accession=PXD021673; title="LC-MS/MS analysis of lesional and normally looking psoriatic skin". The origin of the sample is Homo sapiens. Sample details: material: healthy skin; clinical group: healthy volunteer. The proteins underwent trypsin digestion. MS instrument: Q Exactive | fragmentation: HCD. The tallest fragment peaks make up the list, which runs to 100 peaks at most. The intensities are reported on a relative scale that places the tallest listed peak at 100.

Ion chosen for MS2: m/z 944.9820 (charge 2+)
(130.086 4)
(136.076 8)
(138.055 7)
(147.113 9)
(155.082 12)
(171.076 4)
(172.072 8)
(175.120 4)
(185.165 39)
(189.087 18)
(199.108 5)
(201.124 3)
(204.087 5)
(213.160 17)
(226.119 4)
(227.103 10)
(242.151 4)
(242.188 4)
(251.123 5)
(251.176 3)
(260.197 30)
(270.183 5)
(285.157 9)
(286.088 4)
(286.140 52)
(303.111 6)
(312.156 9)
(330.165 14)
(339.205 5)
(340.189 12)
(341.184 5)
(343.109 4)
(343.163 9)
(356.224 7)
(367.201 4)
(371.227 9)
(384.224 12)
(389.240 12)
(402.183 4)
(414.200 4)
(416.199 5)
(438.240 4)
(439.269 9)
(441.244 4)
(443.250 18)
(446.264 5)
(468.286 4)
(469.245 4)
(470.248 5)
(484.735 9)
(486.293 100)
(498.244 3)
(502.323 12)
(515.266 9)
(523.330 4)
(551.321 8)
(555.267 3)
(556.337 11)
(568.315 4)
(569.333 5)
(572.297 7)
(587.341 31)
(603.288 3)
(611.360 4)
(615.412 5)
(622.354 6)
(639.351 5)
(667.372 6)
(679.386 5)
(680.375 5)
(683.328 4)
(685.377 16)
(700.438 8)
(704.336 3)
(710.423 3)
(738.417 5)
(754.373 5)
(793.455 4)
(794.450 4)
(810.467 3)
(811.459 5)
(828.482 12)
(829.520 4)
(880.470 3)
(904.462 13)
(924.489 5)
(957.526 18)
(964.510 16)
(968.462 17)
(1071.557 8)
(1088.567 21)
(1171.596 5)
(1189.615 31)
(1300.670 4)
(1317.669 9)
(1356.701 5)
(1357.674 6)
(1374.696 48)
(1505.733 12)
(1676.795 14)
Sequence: VIGNMGQTMEQLTPELK, confident, 99%
PTMs: none
Precursor error: +3.2 ppm
Intensity explained: 53%
Bonds covered: 14 of 16
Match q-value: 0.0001
Source protein: Apolipoprotein B-100 (APOB, P04114)
Species: Homo sapiens
Ion assignments: 147.11 [y(1)]; 260.20 [y(2)]; 389.24 [y(3)]; 486.29 [y(4)]; 587.34 [y(5)]; 828.48 [y(7)]; 957.53 [y(8)]; 1088.57 [y(9)]; 1189.62 [y(10)]; 1317.67 [y(11)]; 1374.70 [y(12)]; 1505.73 [y(13)]; 1676.80 [y(15)]; 213.16 [b(2)]; 270.18 [b(3)]; 384.22 [b(4)]; 515.27 [b(5)]; 130.09 [y(1)-NH3]; 371.23 [y(3)-H2O]; 468.29 [y(4)-H2O]; 569.33 [y(5)-H2O]; 810.47 [y(7)-H2O]; 811.46 [y(7)-NH3]; 1171.60 [y(10)-H2O]; 1357.67 [y(12)-NH3]; 367.20 [b(4)-NH3]; 185.17 [a(2)]; 242.19 [a(3)]; 172.07 [GN internal]; 199.11 [TP internal]; 227.10 [PE internal]; 242.15 [QL internal]; 285.16 [IGN internal]; 303.11 [GNM internal]; 340.19 [PEL internal]; 416.20 [IGNM internal]